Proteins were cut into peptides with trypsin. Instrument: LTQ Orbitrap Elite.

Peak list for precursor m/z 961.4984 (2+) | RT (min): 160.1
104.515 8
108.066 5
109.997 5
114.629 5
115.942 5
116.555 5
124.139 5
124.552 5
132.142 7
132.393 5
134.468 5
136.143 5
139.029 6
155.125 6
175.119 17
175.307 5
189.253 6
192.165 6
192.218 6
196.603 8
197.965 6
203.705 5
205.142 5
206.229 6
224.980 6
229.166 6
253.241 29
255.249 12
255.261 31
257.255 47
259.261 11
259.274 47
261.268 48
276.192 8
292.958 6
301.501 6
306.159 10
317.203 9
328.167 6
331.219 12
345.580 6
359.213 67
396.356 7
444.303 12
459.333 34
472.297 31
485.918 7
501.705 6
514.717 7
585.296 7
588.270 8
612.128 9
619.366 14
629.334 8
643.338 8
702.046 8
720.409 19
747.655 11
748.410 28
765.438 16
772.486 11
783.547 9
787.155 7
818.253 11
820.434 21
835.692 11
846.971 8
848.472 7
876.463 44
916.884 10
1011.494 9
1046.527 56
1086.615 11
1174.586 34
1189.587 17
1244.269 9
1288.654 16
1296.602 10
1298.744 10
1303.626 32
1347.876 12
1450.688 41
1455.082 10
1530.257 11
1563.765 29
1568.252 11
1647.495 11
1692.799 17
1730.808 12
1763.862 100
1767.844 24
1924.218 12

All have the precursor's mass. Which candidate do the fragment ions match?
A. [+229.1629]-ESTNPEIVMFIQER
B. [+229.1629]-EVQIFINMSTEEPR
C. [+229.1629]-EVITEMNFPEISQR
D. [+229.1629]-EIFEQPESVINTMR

D

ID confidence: confident, 99%
What each peak is: 175.119 is y1; 306.159 is y2; 331.219 is a1; 359.213 is b1; 444.303 is a2; 472.297 is b2; 619.366 is b3; 720.409 is a4; 748.410 is b4; 820.434 is y7; 848.472 is a5; 876.463 is b5; 1046.527 is y9; 1174.586 is y10; 1189.587 is b8; 1288.654 is b9; 1303.626 is y11; 1450.688 is y12; 1563.765 is y13